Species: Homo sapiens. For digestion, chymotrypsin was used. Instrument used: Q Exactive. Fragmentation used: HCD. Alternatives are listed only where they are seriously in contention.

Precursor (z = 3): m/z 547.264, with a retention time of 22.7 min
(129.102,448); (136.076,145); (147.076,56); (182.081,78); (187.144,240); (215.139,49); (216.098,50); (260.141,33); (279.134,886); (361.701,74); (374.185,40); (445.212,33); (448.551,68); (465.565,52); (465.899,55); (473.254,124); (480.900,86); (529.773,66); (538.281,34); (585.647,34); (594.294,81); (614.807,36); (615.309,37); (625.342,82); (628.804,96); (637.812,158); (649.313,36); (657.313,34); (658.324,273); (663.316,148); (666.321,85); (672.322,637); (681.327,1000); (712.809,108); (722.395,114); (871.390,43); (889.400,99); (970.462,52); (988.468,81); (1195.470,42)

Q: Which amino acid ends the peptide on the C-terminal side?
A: Y = tyrosine.

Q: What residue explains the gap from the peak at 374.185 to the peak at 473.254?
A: The observed gap, 99.069, agrees with the residue mass of valine (V), 99.068.

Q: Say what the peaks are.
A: 182.08 = y1 | 279.13 = y2 | 465.57 = y12+++ | 374.19 = b4 | 473.25 = b5 | 529.77 = b10++ | 594.29 = b11++ | 637.81 = b12++ | 681.33 = b13++ | 628.80 = b12-H2O++ | 672.32 = b13-H2O++ | 260.14 = internal MK | 136.08 = Imm-Y | 465.90 = y12+++ isotope

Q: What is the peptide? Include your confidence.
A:
#1 GGMKVKADRDESSPY (prob. 99%)